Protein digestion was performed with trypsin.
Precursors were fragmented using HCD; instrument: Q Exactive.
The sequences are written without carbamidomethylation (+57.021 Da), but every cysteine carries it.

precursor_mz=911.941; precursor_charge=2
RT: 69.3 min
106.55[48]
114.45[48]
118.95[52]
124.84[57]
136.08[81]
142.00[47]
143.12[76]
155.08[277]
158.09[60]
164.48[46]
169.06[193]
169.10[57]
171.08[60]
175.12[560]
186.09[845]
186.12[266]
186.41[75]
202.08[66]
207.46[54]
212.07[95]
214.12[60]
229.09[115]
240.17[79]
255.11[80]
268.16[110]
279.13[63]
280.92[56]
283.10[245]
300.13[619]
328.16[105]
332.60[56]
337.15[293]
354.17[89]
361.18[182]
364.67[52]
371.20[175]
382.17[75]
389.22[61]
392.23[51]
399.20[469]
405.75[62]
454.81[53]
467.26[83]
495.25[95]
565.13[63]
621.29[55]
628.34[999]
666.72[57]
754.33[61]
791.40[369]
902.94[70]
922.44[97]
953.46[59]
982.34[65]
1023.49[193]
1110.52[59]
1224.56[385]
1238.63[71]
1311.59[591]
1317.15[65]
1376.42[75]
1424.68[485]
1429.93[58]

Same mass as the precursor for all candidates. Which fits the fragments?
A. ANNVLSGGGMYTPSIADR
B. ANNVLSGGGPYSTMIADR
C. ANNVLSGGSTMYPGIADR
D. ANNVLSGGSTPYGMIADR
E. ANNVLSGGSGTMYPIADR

Pick C, ANNVLSGGSTMYPGIADR.

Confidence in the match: almost certain, 99%
Fragment ions:
| m/z | ion |
|---|---|
| 175.12 | y1 |
| 361.18 | y3 |
| 628.34 | y6 |
| 791.40 | y7 |
| 922.44 | y8 |
| 1023.49 | y9 |
| 1110.52 | y10 |
| 1224.56 | y12 |
| 1311.59 | y13 |
| 1424.68 | y14 |
| 186.09 | b2 |
| 300.13 | b3 |
| 399.20 | b4 |
| 169.06 | b2-NH3 |
| 283.10 | b3-NH3 |
| 382.17 | b4-NH3 |
| 495.25 | b5-NH3 |
| 158.09 | a2 |
| 371.20 | a4 |
| 902.94 | prec-H2O^2 |
| 155.08 | PG internal |
| 186.12 | NV-CO internal |
| 202.08 | SGG internal |
| 214.12 | NV internal |
| 229.09 | NN internal |
| 268.16 | PGI internal |
| 328.16 | NNV internal |
| 136.08 | imm Y |